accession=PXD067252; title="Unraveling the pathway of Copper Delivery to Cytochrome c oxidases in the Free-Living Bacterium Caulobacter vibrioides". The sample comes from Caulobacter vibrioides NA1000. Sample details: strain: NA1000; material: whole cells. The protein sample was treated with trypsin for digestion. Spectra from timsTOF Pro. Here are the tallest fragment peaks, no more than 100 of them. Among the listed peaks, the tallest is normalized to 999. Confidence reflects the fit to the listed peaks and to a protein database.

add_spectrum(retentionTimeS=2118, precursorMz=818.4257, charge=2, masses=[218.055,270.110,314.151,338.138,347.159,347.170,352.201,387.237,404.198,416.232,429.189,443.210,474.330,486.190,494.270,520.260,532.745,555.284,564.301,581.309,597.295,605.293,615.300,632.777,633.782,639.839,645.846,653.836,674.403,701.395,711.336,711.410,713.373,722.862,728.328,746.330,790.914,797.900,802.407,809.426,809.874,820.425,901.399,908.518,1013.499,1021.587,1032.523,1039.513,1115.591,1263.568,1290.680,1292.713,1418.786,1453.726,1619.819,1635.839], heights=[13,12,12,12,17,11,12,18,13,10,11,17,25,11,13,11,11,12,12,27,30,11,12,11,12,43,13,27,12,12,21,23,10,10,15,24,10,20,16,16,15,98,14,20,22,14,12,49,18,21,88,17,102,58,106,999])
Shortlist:
#1 GC[Carbamidomethyl]KPGDLYAEATLLK [0.99]
Modifications: carbamidomethylation on C2
Formula: C72H118N18O23S
Theoretical neutral mass: 1634.8338 Da
Intensity explained: 60%
Species: Caulobacter vibrioides
Fragment annotation: precursor 1635.839, y13 1418.786, y12 1290.680, y4 474.330, b12 1263.568, y8 908.518, b4 443.210, precursor-H2O++ 809.426, b7 728.328, y9 1021.587, b2 218.055, y12++ 645.846, y13-NH3++ 701.395, y6 674.403